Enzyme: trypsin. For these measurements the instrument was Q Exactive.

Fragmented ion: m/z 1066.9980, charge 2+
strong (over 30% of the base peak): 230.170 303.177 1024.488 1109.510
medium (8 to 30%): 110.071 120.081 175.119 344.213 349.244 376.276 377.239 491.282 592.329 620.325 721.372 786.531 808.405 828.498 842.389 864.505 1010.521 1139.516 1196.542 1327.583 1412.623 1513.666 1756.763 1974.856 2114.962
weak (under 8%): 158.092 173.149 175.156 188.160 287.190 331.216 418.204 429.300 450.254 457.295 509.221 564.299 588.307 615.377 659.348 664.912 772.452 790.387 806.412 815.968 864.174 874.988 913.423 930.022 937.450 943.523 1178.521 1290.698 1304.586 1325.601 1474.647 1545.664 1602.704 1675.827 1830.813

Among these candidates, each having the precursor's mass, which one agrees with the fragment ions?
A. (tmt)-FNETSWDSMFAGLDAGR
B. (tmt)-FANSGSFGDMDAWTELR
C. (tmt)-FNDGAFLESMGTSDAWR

Candidate A. Totals of matched b and y ions: 24 for A, 3 for B and 4 for C.

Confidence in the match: near certain
Assigned peaks: 230.170 intact tag | 303.177 y3 | 1024.488 y10 | 1109.510 b7 | 175.119 y1 | 620.325 b3 | 377.239 b1 | 721.372 b4 | 1513.666 y14 | 1196.542 b8 | 120.081 imm F | 592.329 a3 | 1756.763 y16 | 808.405 b5 | 491.282 b2 | 1327.583 b9 | 349.244 a1 | 1412.623 y13 | 1139.516 y11 | 1830.813 b14 | 659.348 y7 | 1474.647 b10 | 418.204 y4 | 806.412 y8 | 158.092 y1-NH3 | 1325.601 y12 | 1602.704 b12 | 588.307 y6 | 937.450 y9 | 790.387 b5-H2O | 1178.521 b8-H2O